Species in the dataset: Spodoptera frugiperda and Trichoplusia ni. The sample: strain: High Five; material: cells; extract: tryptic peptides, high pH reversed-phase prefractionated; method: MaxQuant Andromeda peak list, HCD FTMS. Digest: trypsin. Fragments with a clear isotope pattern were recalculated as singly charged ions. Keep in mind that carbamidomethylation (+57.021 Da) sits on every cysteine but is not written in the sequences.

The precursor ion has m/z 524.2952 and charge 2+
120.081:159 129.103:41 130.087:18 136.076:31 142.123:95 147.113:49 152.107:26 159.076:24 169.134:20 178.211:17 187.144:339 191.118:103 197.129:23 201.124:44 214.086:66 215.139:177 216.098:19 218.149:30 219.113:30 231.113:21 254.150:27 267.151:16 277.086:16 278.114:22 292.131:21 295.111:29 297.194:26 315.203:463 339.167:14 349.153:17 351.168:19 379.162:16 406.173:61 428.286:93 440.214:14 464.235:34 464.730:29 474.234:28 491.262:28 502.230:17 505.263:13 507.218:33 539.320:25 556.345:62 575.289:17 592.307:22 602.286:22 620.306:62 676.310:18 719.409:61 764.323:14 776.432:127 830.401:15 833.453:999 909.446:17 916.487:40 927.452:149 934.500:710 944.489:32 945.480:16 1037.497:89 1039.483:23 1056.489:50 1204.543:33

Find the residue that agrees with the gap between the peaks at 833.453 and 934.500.
A residue mass of 101.048, that of threonine (T), matches the observed gap of 101.047.

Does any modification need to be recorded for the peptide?
No, nothing to report.

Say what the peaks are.
147.113 -> y_1 +K; 218.149 -> y_2 +A; 315.203 -> y_3 +P; 428.286 -> y_4 +L; 556.345 -> y_5 +Q; 719.409 -> y_6 +Y; 776.432 -> y_7 +G; 833.453 -> y_8 +G; 934.500 -> y_9 +T; 215.139 -> b_2 +IT; 620.306 -> b_6; 129.103 -> y_1-H2O; 130.087 -> y_1-NH3; 201.124 -> y_2-NH3; 297.194 -> y_3-H2O; 539.320 -> y_5-NH3; 916.487 -> y_9-H2O; 197.129 -> b_2-H2O; 254.150 -> b_3-H2O; 474.234 -> b_5-H2O; 187.144 -> a_2; 592.307 -> a_6; 159.076 -> TG internal; 216.098 -> TGG internal; 278.114 -> GGY internal; 292.131 -> YQ internal; 349.153 -> GYQ internal; 379.162 -> TGGY internal; 406.173 -> GGYQ internal; 136.076 -> Y immonium

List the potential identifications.
ITGGYQLPAK
Confidence: 99%

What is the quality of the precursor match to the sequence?
We calculate m/z 524.2953, so the error is -0.2 ppm.

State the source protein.
Uncharacterized protein LOC113505106 (LOC113505106, A0A7E5WT14, Trichoplusia ni), residues 172 to 181.

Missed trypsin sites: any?
No missed cleavages.